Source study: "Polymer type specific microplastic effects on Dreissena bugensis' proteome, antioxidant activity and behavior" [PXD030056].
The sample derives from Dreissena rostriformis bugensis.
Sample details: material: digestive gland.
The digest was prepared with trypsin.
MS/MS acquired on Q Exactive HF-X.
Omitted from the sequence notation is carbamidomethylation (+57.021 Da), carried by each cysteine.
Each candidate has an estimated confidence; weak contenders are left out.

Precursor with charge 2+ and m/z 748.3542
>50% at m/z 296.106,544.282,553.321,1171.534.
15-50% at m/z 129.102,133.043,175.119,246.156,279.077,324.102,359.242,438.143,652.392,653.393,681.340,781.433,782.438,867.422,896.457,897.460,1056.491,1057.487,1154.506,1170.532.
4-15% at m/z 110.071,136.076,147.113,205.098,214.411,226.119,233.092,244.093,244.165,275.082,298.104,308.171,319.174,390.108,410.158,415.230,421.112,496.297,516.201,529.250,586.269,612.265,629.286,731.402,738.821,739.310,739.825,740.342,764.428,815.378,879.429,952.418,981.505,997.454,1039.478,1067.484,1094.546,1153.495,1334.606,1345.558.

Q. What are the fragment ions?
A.
ion	m/z
y1 +R	175.119
y3 +GS	319.174
y5 +PQ	544.282
y6 +H	681.340
y7 +W	867.422
y9 +NL	1094.546
b5	516.201
b6 +L	629.286
b7 +W	815.378
b8 +H	952.418
b6-NH3	612.265
immonium H	110.071

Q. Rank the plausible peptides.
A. {"ASNENLWHPQGSR": "99%"}

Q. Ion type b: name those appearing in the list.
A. b5, b6, b7 and b8.